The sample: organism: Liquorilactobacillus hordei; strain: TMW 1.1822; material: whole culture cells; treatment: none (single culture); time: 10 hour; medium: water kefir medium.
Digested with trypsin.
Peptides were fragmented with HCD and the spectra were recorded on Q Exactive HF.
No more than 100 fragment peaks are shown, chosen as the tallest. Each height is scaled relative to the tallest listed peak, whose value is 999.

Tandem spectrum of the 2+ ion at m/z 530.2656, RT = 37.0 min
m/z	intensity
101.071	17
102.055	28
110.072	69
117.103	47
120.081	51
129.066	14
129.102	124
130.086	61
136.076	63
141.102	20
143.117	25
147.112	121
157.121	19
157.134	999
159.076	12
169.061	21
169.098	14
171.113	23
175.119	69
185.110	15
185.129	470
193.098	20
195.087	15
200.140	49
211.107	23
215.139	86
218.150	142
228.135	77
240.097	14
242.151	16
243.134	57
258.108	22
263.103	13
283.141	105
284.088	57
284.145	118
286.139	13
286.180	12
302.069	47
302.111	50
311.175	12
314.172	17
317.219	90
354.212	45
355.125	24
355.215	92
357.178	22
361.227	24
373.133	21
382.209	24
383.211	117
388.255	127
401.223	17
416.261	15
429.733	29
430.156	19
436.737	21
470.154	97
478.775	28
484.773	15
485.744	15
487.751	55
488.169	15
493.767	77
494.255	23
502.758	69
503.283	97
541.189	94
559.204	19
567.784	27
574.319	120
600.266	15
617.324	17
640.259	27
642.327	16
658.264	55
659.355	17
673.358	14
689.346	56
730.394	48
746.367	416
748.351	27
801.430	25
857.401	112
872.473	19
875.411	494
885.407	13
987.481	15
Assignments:
  147.112 y1
  218.150 y2
  317.219 y3
  388.255 y4
  503.283 y5
  574.319 y6
  689.346 y7
  746.367 y8
  875.411 y9
  185.129 b2
  314.172 b3
  129.102 y1-H2O
  130.086 y1-NH3
  200.140 y2-H2O
  857.401 y9-H2O
  485.744 y10-H2O++
  157.134 a2
  286.180 a3
  143.117 AV-CO internal
  171.113 AV internal
  215.139 LE-CO internal
  242.151 AVA internal
  243.134 LE internal
  258.108 ADA internal
  286.139 DAV internal
  357.178 ADAV internal
  373.133 EGDA internal
  102.055 imm. E
Peptide matches:
* ALEGDADAVAK (prob. 0.90)
Modifications: none; Chemical formula: C44H74N12O18; Calculated monoisotopic mass: 1058.5244 Da; Share of listed intensity explained: 63%; Bond coverage: 9 of 10; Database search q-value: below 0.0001; Taxon: Liquorilactobacillus hordei; Order not fixed by the main ion series: A1-L2
Likely also present: VQQVFDAAAQNNRK/3 at m/z 530.28, with b2 228.135, y5 659.355, y6 730.394, y7 801.430, y8 872.473